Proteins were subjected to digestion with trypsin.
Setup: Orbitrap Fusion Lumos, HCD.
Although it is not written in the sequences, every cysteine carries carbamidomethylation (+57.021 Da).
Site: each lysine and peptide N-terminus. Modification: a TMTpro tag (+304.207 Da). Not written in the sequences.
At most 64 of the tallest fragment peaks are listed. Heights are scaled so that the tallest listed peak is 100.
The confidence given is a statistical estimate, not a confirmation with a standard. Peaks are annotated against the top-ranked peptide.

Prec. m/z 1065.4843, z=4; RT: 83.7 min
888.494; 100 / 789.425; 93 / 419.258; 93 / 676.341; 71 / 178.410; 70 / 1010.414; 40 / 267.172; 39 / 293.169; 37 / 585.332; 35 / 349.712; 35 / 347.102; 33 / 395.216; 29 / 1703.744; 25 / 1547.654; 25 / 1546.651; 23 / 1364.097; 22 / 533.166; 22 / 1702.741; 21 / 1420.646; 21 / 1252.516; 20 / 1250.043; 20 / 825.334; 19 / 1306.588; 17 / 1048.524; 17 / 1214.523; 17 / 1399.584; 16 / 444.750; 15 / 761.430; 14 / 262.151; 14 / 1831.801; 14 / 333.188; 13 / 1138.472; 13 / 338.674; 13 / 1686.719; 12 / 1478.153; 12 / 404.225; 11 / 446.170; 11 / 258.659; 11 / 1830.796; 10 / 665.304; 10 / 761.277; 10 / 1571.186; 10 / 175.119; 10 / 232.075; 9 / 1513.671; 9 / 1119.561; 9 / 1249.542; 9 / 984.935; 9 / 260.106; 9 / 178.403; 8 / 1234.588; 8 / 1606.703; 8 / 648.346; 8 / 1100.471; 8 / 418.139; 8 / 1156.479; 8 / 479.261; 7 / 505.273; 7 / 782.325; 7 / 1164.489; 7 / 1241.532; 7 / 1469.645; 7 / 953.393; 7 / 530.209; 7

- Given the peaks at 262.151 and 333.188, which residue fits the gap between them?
  Between the peaks lies a gap of 71.037, matching alanine (A), for which the residue mass is 71.037.

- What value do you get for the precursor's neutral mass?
  4257.908 Da, i.e. (m/z − 1.00728) × 4.

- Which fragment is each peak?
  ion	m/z
y1	175.119
int CA	232.075
int VC	260.106
y2	262.151
y3	333.188
int CAD	347.102
y4	404.225
int CADA	418.139
b1	419.258
int VCAD	446.170
y5	505.273
a3	648.346
y6	665.304
b3	676.341
a4	761.430
b4	789.425
y7	825.334
b5	888.494
y8	953.393
y9	1010.414
b6	1048.524
b7	1119.561
y10	1138.472
y20(2+)	1164.489
b8	1234.588
y22(2+)	1249.542
y22(2+) 13C	1250.043
y11	1252.516
y12	1399.584
b10	1420.646
y13	1546.651
y13 13C	1547.654
y15	1702.741
y15 13C	1703.744
y16	1830.796
y16 13C	1831.801

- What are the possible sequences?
  NPCIVCADADLDLAVECAHQGVFFNQGQCCTAASR
Estimated confidence: 0.99
Other possibilities: none

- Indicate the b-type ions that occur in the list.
  b1, b3, b4, b5, b6, b7, b8 and b10.

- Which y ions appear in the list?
  y1, y2, y3, y4, y5, y6, y7, y8, y9, y10, y11, y12, y13, y15, y16, y20 and y22.